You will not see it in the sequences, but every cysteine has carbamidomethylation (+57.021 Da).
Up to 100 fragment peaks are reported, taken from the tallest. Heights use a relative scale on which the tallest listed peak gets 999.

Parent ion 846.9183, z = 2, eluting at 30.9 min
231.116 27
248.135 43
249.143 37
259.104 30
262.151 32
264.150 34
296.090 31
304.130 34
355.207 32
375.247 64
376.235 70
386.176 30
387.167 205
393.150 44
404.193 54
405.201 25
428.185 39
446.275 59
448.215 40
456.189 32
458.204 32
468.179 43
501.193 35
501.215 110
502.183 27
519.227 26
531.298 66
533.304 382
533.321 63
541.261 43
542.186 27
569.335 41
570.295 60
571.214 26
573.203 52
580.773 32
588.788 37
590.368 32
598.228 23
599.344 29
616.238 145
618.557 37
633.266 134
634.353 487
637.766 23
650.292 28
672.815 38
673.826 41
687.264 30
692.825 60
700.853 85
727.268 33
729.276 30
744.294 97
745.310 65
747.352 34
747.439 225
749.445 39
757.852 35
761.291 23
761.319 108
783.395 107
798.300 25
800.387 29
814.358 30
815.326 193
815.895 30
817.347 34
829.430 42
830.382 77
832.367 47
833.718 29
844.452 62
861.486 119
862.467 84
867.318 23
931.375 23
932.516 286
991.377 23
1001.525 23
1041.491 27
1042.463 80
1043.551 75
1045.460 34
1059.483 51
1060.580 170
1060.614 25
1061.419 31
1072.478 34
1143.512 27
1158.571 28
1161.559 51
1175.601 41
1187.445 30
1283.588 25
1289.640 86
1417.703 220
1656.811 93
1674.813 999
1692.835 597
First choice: QFQDNQANLTSALSR
Probability correct: 99%
Other contenders: nothing close
PTMs: none
Chemical formula: C70H113N23O26
Mass error: -0.4 ppm
Bond coverage: 11 of 14
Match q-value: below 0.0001
From protein: LemA hypothetical (lemA, Q57B67)
Location: 107-121
Taxon: Brucella abortus
Order not fixed by the main ion series: Q1-F2, A12-L13, S14-R15
Peak annotations: 248.14 is a2 | 259.10 is b2-NH3 | 262.15 is y2 | 386.18 is b3-H2O | 387.17 is b3-NH3 | 404.19 is b3 | 446.28 is y4 | 501.22 is b4-H2O | 519.23 is b4 | 533.30 is y5 | 616.24 is b5-NH3 | 633.27 is b5 | 634.35 is y6 | 700.85 is y13-NH3 2+ | 744.29 is b6-NH3 | 747.44 is y7 | 761.32 is b6 | 814.36 is b7-H2O | 815.33 is b7-NH3 | 832.37 is b7 | 844.45 is y8-NH3 | 861.49 is y8 | 932.52 is y9 | 1041.49 is b9-H2O | 1042.46 is b9-NH3 | 1043.55 is y10-NH3 | 1059.48 is b9 | 1060.58 is y10 | 1143.51 is b10-NH3 | 1289.64 is y12 | 1417.70 is y13 | 1692.84 is precursor

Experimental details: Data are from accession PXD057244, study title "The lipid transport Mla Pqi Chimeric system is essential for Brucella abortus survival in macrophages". In terms of species, the sample is from Brucella abortus. The sample: material: cell lysate; extract: Strep-tag affinity pull-down of MpcA (MagStrep XT beads). Digested with trypsin. Data acquired on timsTOF Pro.